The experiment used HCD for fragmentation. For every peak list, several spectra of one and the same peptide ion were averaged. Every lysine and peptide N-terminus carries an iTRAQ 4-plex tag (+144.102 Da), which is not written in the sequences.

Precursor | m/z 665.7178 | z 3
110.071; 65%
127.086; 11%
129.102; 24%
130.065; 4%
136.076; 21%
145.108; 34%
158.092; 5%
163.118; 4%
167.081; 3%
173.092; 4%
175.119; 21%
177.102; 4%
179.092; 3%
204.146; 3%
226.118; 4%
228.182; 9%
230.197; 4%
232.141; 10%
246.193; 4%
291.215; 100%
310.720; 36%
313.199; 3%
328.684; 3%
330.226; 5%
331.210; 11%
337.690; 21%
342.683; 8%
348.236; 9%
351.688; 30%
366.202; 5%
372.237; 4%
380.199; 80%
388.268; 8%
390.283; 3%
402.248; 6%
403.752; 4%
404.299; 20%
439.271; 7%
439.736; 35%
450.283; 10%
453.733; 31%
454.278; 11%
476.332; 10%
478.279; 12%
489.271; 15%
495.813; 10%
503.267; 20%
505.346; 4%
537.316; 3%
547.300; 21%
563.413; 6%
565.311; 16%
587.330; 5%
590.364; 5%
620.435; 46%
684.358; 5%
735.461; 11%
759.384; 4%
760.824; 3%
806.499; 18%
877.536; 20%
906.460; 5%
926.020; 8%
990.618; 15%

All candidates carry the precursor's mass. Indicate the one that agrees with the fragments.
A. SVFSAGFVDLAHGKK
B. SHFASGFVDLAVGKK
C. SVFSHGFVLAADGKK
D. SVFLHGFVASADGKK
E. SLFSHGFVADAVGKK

The peptide is SVFSHGFVLAADGKK (C). Matches (b and y ions) = 8 for A, 6 for B, 21 for C, 10 for D and 5 for E.

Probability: 0.99
Peak assignments: {"291.215": "y1", "563.413": "y2", "620.435": "y3", "310.720": "y3^2", "735.461": "y4", "806.499": "y5", "403.752": "y5^2", "877.536": "y6", "439.271": "y6^2", "990.618": "y7", "495.813": "y7^2", "232.141": "b1", "331.210": "b2", "478.279": "b3", "565.311": "b4", "351.688": "b5^2", "759.384": "b6", "380.199": "b6^2", "906.460": "b7", "453.733": "b7^2", "503.267": "b8^2", "313.199": "b2-H2O", "547.300": "b4-H2O", "684.358": "b5-H2O", "342.683": "b5-H2O^2", "204.146": "a1", "450.283": "a3", "537.316": "a4", "330.226": "int(GK)", "110.071": "immonium H", "145.108": "cleaved tag"}